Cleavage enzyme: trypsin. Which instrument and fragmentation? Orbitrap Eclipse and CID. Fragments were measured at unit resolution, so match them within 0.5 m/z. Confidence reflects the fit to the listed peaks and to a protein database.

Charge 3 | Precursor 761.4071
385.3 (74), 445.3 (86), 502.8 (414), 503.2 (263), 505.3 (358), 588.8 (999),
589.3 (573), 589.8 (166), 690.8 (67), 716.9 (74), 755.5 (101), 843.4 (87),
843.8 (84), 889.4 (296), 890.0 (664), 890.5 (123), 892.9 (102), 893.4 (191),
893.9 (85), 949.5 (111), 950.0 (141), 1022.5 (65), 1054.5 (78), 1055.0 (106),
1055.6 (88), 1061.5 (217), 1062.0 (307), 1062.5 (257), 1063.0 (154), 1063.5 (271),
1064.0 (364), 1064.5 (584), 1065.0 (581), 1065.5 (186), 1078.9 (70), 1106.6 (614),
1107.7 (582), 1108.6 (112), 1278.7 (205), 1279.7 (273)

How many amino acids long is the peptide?
It has 18 residues.

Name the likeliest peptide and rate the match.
{"[TMTpro]-AELRDDGDGFFSAVLPLR": 0.99}

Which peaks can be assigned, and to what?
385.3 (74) y3, 445.3 (86) b5²⁺, 502.8 (414) b6²⁺, 503.2 (263) none, 505.3 (358) b2, 588.8 (999) b8²⁺,
589.3 (573) none, 589.8 (166) none, 690.8 (67) b10²⁺, 716.9 (74) none, 755.5 (101) y7, 843.4 (87) b13²⁺,
843.8 (84) none, 889.4 (296) b5 or y16²⁺, 890.0 (664) none, 890.5 (123) none, 892.9 (102) none, 893.4 (191) b14²⁺,
893.9 (85) none, 949.5 (111) none, 950.0 (141) b15²⁺, 1022.5 (65) none, 1054.5 (78) none, 1055.0 (106) b17²⁺,
1055.6 (88) none, 1061.5 (217) b7, 1062.0 (307) none, 1062.5 (257) none, 1063.0 (154) none, 1063.5 (271) none,
1064.0 (364) none, 1064.5 (584) none, 1065.0 (581) none, 1065.5 (186) none, 1078.9 (70) none, 1106.6 (614) y10,
1107.7 (582) none, 1108.6 (112) none, 1278.7 (205) y12, 1279.7 (273) none